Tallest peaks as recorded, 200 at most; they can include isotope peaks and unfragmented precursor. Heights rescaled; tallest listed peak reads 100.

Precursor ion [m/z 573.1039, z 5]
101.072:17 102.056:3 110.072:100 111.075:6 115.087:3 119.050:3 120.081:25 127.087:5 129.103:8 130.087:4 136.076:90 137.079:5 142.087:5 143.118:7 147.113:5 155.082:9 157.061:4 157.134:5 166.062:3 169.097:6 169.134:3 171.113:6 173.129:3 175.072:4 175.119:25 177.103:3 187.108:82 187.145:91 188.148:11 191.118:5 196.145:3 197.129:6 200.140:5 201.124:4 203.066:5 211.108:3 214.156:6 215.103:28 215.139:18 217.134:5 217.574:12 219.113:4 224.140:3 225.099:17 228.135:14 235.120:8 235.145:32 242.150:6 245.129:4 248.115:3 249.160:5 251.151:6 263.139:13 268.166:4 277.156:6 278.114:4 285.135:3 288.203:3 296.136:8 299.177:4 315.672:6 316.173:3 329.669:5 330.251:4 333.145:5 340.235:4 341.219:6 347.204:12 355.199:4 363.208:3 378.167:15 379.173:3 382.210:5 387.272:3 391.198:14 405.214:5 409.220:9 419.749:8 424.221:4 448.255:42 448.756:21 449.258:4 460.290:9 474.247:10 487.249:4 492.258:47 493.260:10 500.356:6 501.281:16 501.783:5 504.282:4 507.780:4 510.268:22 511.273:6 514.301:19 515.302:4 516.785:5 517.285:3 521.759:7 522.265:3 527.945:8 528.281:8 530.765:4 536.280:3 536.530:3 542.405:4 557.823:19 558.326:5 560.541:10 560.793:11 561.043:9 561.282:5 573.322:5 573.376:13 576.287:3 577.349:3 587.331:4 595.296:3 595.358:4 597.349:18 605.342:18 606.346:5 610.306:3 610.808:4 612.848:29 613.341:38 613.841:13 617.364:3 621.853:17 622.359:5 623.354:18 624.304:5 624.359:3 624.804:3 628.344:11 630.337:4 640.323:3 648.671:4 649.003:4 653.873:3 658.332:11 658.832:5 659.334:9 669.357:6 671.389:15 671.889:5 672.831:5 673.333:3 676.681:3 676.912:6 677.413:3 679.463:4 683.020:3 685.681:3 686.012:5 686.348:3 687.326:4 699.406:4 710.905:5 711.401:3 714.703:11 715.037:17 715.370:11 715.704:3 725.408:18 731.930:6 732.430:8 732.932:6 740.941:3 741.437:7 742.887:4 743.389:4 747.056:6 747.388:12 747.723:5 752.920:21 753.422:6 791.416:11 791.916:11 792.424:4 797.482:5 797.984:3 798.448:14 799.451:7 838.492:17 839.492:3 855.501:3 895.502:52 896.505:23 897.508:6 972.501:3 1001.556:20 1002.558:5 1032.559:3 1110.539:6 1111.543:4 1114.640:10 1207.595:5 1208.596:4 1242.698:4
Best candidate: HSALTIPPTAGPHPFASFHPGLNPLER - 99%
Elemental formula: C132H197N37O35; Theoretical neutral mass: 2860.4773 Da; Error: +2.0 ppm; Protein: Arginine-glutamic acid dipeptide repeats protein (RERE, Q9P2R6); Location: 1350-1376
Peaks accounted for:
* 102.056 = immonium E
* 110.072 = immonium H
* 111.075 = immonium H 13C
* 120.081 = immonium F
* 175.119 = y1
* 225.099 = b2
* 268.166 = internal PGL
* 296.136 = b3
* 382.210 = internal PGLN
* 409.220 = b4
* 424.221 = internal PPTAG
* 448.255 = y8^2
* 448.756 = y8^2 13C
* 449.258 = y8^2 13C2
* 492.258 = b5-H2O
* 493.260 = b5-H2O 13C
* 507.780 = y9-H2O^2
* 510.268 = b5
* 511.273 = b5 13C
* 514.301 = y4
* 515.302 = y4 13C
* 516.785 = y9^2
* 517.285 = y9^2 13C
* 527.945 = y14^3
* 528.281 = y14^3 13C
* 561.282 = internal PTAGPH
* 595.358 = a6
* 605.342 = b6-H2O
* 606.346 = b6-H2O 13C
* 623.354 = b6
* 624.359 = b6 13C
* 628.344 = y5
* 648.671 = y18^3
* 649.003 = y18^3 13C
* 669.357 = y12^2
* 687.326 = internal PFASFH
* 714.703 = y20^3
* 715.037 = y20^3 13C
* 715.370 = y20^3 13C2
* 715.704 = y20^3 13C3
* 742.887 = y13^2
* 743.389 = y13^2 13C
* 747.056 = y21^3
* 747.388 = y21^3 13C
* 747.723 = y21^3 13C2
* 791.416 = y14^2
* 791.916 = y14^2 13C
* 792.424 = y14^2 13C2
* 798.448 = y7
* 799.451 = y7 13C
* 895.502 = y8
* 896.505 = y8 13C
* 897.508 = y8 13C2
* 972.501 = y18^2
* 1032.559 = y9

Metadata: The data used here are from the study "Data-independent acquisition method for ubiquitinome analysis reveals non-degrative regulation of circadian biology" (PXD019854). Origin (species): Homo sapiens. Recorded for this sample: strain: U2OS; material: cells; treatment: MG132 (proteasome inhibitor); dose: 10 µM; time: 4 h; medium: DMEM with 10% fetal bovine serum; extract: diGly (K-ε-GG) antibody enrichment; fraction: pool P2. Proteolysis: trypsin. The fragmentation method was HCD, and the measurements were made on Q Exactive.